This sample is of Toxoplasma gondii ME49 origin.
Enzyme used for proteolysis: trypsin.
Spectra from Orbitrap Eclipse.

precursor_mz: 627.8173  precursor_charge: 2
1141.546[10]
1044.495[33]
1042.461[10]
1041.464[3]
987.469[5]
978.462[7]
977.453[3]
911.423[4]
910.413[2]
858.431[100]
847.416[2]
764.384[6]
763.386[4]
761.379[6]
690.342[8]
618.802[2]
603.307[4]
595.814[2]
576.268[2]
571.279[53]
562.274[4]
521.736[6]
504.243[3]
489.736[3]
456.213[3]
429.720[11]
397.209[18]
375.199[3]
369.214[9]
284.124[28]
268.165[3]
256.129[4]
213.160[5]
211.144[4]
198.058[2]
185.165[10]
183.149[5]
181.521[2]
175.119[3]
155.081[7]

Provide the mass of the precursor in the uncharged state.
1253.620 Da, i.e. (m/z − 1.00728) × 2.

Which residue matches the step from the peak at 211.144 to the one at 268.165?
The gap is 57.021, which matches glycine (G), residue mass 57.021.

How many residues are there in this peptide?
The peptide has 12 residues.

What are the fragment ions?
y_1 at 175.119; y_3 at 375.199; y_4 at 504.243; y_5 at 603.307; y_6 at 690.342; y_7 at 761.379; y_8 at 858.431; y_8++ at 429.720; y_9 at 987.469; y_10 at 1044.495; y_11 at 1141.546; y_11++ at 571.279; b_2 at 211.144; b_3 at 268.165; b_4 at 397.209; y_11-H2O++ at 562.274; a_2 at 183.149; a_4 at 369.214; internal PG at 155.081; internal PAS at 256.129; internal PGE at 284.124

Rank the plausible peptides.
LPGEPASVEAER 0.90

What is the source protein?
Elongation factor 2 family protein (TGME49_286080, S8GGS4), residues 356 to 367.

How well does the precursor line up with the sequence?
Taking 627.8199 as the calculated m/z, the error equals -4.1 ppm.

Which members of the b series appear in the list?
b2, b3 and b4.